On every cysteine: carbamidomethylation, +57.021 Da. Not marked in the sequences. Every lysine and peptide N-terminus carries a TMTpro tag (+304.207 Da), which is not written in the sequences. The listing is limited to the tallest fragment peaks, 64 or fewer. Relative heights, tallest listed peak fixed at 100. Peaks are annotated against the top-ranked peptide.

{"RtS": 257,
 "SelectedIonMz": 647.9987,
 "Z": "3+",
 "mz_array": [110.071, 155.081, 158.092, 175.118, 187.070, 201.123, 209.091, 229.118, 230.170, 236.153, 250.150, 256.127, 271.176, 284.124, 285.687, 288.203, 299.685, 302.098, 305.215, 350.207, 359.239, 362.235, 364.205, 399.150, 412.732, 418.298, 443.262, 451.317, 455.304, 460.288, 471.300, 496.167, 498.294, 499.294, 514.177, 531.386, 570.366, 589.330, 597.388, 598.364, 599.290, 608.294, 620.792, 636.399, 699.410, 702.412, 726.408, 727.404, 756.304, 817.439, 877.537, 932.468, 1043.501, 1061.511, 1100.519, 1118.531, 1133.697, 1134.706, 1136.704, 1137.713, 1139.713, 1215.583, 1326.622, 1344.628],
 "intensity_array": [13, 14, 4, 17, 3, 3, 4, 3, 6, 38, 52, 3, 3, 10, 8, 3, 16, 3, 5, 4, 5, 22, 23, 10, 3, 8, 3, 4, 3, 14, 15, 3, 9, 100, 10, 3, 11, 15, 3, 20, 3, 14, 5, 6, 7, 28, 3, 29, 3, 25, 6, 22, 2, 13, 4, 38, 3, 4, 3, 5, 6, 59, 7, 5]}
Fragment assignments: 175.12 y1; 288.20 y2; 359.24 y3; 460.29 y4; 589.33 y5; 702.41 y6; 817.44 y7; 932.47 y8; 1061.51 y9; 1118.53 y10; 1215.58 y11; 608.29 y11++; 1344.63 y12; 362.24 b1; 499.29 b2; 250.15 b2++; 598.36 b3; 299.69 b3++; 727.40 b4; 364.21 b4++; 412.73 b5++; 620.79 b9++; 158.09 y1-NH3; 271.18 y2-NH3; 443.26 y4-NH3; 1043.50 y9-H2O; 1100.52 y10-H2O; 599.29 y11-H2O++; 1326.62 y12-H2O; 471.30 a2; 570.37 a3; 699.41 a4; 155.08 int(PG); 187.07 int(GE); 201.12 int(VE-CO); 229.12 int(VE); 284.12 int(EPG); 302.10 int(GED); 399.15 int(PGED); 514.18 int(PGEDD); 110.07 immonium H; 305.22 cleaved tag
What it could be:
  GHVEPGEDDLETALR (99%)
Modified residues: only the fixed ones
Monoisotopic mass: 1940.9764 Da
Share of listed intensity explained: 83%
Backbone bonds with an ion: 14 of 14
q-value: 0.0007
Protein's organism: Homo sapiens
Measured neutral mass: 1940.974 Da
Order not fixed by the main ion series: none

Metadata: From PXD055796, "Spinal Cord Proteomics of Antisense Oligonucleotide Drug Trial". The sample is from Homo sapiens. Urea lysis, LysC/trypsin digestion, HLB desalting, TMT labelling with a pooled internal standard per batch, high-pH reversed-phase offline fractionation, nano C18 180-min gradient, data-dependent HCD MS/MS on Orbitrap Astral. The sample: run type: fraction series; material: spinal cord tissue; extract: high-pH reversed-phase peptide fraction; fraction: 23. The protease here was trypsin. Instrument and fragmentation method: Orbitrap Astral, HCD.